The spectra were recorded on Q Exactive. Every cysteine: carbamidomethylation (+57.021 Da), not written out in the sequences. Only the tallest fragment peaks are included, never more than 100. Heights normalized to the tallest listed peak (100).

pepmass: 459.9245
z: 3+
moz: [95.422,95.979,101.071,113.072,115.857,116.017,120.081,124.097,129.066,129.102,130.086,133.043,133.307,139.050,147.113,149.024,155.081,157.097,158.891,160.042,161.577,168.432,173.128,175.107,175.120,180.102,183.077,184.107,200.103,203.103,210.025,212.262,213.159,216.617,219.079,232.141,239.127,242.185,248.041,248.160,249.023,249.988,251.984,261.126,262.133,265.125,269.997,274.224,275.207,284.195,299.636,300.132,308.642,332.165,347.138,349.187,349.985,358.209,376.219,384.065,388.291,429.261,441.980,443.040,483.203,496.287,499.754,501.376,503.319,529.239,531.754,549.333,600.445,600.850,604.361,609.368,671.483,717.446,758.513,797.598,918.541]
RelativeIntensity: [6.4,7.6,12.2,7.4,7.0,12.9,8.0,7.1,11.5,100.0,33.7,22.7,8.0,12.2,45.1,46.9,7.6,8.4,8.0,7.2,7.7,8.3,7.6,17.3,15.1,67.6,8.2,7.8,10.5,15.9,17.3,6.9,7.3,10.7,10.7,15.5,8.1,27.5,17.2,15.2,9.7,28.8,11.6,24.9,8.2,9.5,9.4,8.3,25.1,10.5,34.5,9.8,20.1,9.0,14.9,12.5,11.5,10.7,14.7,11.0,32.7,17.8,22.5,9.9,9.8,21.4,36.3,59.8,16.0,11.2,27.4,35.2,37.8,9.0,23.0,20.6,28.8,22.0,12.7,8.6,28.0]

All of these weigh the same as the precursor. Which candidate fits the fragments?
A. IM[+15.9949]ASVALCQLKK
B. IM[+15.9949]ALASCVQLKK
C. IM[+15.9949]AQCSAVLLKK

C: IM[+15.9949]AQCSAVLLKK.

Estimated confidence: confident, 99%
Peak labels:
y1-H2O	129.10
y4	501.38
y1	147.11
y5	600.45
y1-NH3	130.09
y3	388.29
y6	671.48
y8	918.54
y2	275.21
b2	261.13
imm(C(cam))	133.04
internal M[+15.9949]AQ	347.14
y7	758.51
imm(Q)	101.07
internal AVL	284.20
b3	332.17
b2 isotope	262.13